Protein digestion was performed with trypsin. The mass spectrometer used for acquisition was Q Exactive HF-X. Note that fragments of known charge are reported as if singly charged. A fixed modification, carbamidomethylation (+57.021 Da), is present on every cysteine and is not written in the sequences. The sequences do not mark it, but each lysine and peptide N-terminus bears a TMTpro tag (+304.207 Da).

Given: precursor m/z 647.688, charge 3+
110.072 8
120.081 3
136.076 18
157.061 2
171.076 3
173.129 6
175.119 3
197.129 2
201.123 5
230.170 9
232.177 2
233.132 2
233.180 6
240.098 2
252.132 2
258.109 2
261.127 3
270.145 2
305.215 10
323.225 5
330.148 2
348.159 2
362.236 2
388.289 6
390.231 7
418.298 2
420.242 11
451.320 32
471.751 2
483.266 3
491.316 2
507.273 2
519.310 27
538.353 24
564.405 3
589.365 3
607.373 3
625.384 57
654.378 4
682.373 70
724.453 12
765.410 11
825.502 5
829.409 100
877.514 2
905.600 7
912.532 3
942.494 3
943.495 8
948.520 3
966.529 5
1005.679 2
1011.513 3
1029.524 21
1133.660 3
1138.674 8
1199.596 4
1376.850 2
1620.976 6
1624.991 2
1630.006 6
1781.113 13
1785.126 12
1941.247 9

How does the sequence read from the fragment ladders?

Precursor (3+) at m/z 647.688: neutral mass 1940.042 Da.

y ions: C-terminus first, starting mass water plus a proton (19.018):
y1 451.320: +432.302 = K(+304.21)
y2 538.353: +87.033 = S
y3 625.384: +87.031 = S
y4 724.453: +99.069 = V
y5 825.502: +101.049 = T
y6 912.532: +87.030 = S
Last y ion to whole peptide (MH+): 1028.52 = a gap, left open

b series from the N-terminal end, starting value H+ (1.007):
b1 420.242: +419.235 = D with the terminal +304.21
b2 519.310: +99.068 = V
b3 682.373: +163.063 = Y
b4 829.409: +147.036 = M(+15.99)
b5 942.494: +113.085 = L/I
b6 1029.524: +87.030 = S

Peptide: DVYM(ox)LSSTVSSK | calculated mass: 1940.042 Da. Note that the steps do not separate L from I.

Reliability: near certain
Assignments: Imm-Y = 136.076; internal LS-CO = 173.129; internal LS = 201.123; internal M(ox)L-CO = 233.132; internal M(ox)L = 261.127; intact tag = 305.215; internal M(ox)LS-H2O = 330.148; internal M(ox)LS = 348.159; b1 = 420.242; y1 = 451.320; a2 = 491.316; b2 = 519.310; y2 = 538.353; y3-H2O = 607.373; y3 = 625.384; a3 = 654.378; b3 = 682.373; y4 = 724.453; b4-CH4SO = 765.410; y5 = 825.502; b4 = 829.409; y6 = 912.532; b5 = 942.494; b6-H2O = 1011.513; b6 = 1029.524; b8-H2O = 1199.596